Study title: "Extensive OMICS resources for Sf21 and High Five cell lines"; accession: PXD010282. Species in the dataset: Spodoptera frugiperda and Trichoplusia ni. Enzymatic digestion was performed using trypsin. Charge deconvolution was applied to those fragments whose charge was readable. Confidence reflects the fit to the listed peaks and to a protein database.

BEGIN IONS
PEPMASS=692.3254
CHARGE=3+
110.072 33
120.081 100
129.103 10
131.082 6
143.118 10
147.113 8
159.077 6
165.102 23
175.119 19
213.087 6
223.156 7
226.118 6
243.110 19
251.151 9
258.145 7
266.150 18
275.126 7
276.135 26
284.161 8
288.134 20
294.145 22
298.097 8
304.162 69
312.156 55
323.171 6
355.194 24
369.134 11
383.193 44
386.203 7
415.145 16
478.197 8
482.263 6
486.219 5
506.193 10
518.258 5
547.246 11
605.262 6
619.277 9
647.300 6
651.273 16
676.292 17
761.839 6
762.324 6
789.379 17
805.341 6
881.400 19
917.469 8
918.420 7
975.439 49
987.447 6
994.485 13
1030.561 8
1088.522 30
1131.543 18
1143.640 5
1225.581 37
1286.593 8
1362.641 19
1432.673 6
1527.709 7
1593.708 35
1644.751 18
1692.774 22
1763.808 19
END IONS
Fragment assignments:
y1	175.119
y2	304.162
y4	547.246
y5	676.292
y6	789.379
y7	918.420
y8	975.439
y9	1088.522
y10	1225.581
y11	1362.641
y12++	761.839
y13	1593.708
y14	1692.774
y15	1763.808
b3	312.156
b4	383.193
b5	482.263
b9	987.447
b12	1286.593
b3-H2O	294.145
a3	284.161
internal-HL-CO	223.156
internal-HL	251.151
internal-HH	275.126
internal-C(+57.02)H	298.097
internal-AC(+57.02)H	369.134
internal-IEQD	486.219
internal-AC(+57.02)HH	506.193
Imm-H	110.072
Best hit: (-17.03)-QSLAVAC(+57.02)HHLGEIEQDER
Estimated confidence: confident, 99%
Modified residues: cyclisation to pyroglutamate on the N-terminus and carbamidomethylation on C7; Formula: C86H135N27O31S; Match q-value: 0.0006